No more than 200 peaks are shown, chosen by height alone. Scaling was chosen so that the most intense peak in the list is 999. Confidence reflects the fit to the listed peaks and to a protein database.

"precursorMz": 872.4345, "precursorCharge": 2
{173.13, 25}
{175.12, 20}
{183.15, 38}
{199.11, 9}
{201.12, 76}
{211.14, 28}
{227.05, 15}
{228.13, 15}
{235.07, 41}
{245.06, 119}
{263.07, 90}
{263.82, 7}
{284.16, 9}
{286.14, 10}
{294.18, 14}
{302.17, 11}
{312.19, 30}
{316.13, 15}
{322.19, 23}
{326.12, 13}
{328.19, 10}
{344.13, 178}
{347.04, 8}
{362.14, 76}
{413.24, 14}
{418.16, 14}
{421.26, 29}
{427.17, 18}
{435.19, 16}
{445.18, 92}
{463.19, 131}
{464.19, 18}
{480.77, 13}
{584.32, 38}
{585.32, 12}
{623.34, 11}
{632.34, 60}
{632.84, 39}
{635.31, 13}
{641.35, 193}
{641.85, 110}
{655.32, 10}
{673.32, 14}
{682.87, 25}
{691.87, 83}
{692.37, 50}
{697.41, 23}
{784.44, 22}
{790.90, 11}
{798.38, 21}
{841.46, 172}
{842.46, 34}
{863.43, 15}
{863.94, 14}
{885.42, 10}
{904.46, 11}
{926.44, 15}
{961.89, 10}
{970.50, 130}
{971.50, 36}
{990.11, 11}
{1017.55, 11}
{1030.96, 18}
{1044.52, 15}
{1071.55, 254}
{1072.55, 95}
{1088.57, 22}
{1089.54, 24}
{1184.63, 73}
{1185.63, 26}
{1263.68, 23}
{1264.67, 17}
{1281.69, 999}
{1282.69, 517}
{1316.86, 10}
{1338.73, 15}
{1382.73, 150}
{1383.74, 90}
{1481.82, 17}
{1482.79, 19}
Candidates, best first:
  C(cm)TVTPLTEGSLYVFR | 99%
Mods: carboxymethylation on C1 | Precursor error: -0.3 ppm | Matched intensity: 90% | Cleavages seen: 12 of 14 | Measured neutral mass: 1742.854 Da
Fragment matches: 1281.69 y11, 1282.69 y11 iso1, 1071.55 y9, 641.35 y11 2+, 344.13 b3-H2O, 841.46 y7, 1382.73 y12, 463.19 b4, 970.50 y8, 245.06 b2-H2O, 641.85 y11 2+ iso1, 1072.55 y9 iso1, 445.18 b4-H2O, 263.07 b2, 1383.74 y12 iso1, 691.87 y12 2+, 201.12 int TV, 362.14 b3, 1184.63 y10, 632.34 y11-H2O 2+, 692.37 y12 2+ iso1, 235.07 a2, 632.84 y11-H2O 2+ iso1, 183.15 int PL-CO, 584.32 y4, 971.50 y8 iso1, 842.46 y7 iso1, 312.19 int TPL, 421.26 y3, 211.14 int PL, 1185.63 y10 iso1, 682.87 y12-H2O 2+, 173.13 int TV-CO, 1263.68 y11-H2O, 322.19 y2, 784.44 y6, 175.12 y1, 464.19 b4 iso1, 1481.82 y13, 1264.67 y11-H2O iso1, 863.43 parent-H2O 2+, 294.18 int TPL-H2O, 673.32 b6, 413.24 int TPLT, 302.17 int TVT, 199.11 int TP, 284.16 int TVT-H2O

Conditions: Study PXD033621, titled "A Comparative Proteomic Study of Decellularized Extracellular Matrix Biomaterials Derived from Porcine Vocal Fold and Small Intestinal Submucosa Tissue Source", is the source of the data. Origin (species): Sus scrofa. Experimental condition: material: vocal fold; treatment: native (not decellularized). Proteolysis: trypsin. MS instrument: Orbitrap Fusion.